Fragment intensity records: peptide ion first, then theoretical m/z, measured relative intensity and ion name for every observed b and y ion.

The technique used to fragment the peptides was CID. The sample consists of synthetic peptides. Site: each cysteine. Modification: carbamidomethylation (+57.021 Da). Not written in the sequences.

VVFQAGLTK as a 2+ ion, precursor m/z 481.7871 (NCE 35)
199.144 22 b2
248.160 2 y2
346.213 3 b3
361.245 1 y3
382.719 28 y7 2+
418.266 6 y4
474.271 3 b4
489.303 6 y5
545.308 3 b5
617.362 8 y6
715.414 3 b7
764.430 100 y7
816.461 2 b8
863.499 3 y8

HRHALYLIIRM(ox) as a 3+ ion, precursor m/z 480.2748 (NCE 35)
166.053 11 y1
216.117 4 b3 2+
251.635 22 b4 2+
274.665 2 y4 2+
294.167 32 b2
308.177 67 b5 2+
322.154 14 y2
331.207 5 y5 2+
389.709 100 b6 2+
412.739 10 y6 2+
431.226 29 b3
435.238 56 y3
446.251 92 b7 2+
469.281 27 y7 2+
502.263 36 b4
504.799 9 y8 2+
548.323 73 y4
559.335 6 b9 2+
573.329 4 y9 2+
615.347 22 b5
637.386 20 b10 2+
651.379 2 y10 2+
661.407 49 y5
778.411 14 b6
824.470 29 y6
891.495 4 b7
937.554 2 y7

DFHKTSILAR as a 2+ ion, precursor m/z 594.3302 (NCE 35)
175.119 1 y1
246.156 2 y2
359.240 4 y3
394.753 4 y7 2+
400.162 28 b3
463.283 78 y8 2+
472.324 5 y4
528.257 27 b4
536.817 70 y9 2+
559.356 23 y5
629.304 5 b5
660.404 100 y6
716.336 1 b6
788.499 69 y7
829.420 2 b7
925.558 4 y8
942.504 2 b8
1013.541 3 b9

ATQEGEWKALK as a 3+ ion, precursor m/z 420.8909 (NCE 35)
173.092 9 b2
323.208 22 y5 2+
331.234 2 y3
480.761 19 y8 2+
544.790 100 y9 2+
557.780 2 b10 2+
595.314 11 y10 2+
645.408 2 y5

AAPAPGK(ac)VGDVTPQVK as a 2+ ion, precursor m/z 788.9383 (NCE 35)
311.171 2 b4
471.293 8 y4
572.340 4 y5
633.856 49 y12 2+
635.351 4 b7
671.409 3 y6
717.901 100 y14 2+
734.420 5 b8
753.420 2 y15 2+
843.457 8 y8
906.468 1 b10
942.525 6 y9
1005.536 3 b11
1106.584 6 b12
1169.652 1 y11
1266.705 17 y12
1430.764 1 b15

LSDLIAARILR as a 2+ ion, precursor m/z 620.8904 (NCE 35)
175.119 2 y1
288.203 2 y2
316.150 8 b3
350.235 1 y6 2+
401.287 9 y3
406.777 3 y7 2+
429.234 6 b4
463.319 100 y8 2+
520.832 7 y9 2+
542.318 2 b5
564.348 4 y10 2+
613.356 2 b6
628.425 1 y5
699.462 4 y6
812.547 2 y7
840.494 3 b8
953.578 2 b9
1066.662 18 b10